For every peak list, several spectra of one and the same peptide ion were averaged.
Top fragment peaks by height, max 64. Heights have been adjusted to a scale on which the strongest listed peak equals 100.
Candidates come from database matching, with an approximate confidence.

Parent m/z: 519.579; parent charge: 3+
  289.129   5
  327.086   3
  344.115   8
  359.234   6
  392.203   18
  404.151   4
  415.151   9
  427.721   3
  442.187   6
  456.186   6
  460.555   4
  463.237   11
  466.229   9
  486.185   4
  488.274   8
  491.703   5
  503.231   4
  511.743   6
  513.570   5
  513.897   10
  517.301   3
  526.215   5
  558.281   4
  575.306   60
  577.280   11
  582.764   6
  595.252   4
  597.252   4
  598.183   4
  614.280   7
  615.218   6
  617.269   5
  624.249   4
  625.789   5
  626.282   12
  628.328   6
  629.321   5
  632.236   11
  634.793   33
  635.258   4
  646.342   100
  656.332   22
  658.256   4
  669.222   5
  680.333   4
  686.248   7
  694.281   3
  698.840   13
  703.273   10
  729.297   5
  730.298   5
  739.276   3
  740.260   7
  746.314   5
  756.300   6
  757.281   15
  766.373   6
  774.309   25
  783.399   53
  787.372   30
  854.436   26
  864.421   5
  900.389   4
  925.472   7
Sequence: C[Carbamidomethyl]KDNNAAHASEALR
Confidence: high
Formula: C61H101N23O23S
Calculated mass: 1555.7161 Da
Intensity explained: 77%
Stretches of unproven order: L13-R14
Identified fragments:
- 359.23: y3
- 488.27: y4
- 575.31: y5
- 646.34: y6
- 783.40: y7
- 392.20: y7^2
- 854.44: y8
- 427.72: y8^2
- 925.47: y9
- 463.24: y9^2
- 577.28: y11^2
- 634.79: y12^2
- 698.84: y13^2
- 466.23: y13^3
- 289.13: b2
- 404.15: b3
- 632.24: b5
- 703.27: b6
- 774.31: b7
- 456.19: b8^2
- 491.70: b9^2
- 635.26: b12^2
- 558.28: y5-NH3
- 628.33: y6-H2O
- 629.32: y6-NH3
- 766.37: y7-NH3
- 511.74: y10-NH3^2
- 625.79: y12-H2O^2
- 626.28: y12-NH3^2
- 686.25: b6-NH3
- 756.30: b7-H2O
- 757.28: b7-NH3
- 526.22: b10-H2O^2
- 746.31: a7
- 513.57: prec-H2O^3
- 513.90: prec-NH3^3
- 344.12: internal-DNN
- 415.15: internal-DNNA

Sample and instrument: Organism: Zea mays. Peptide fragmentation: CID.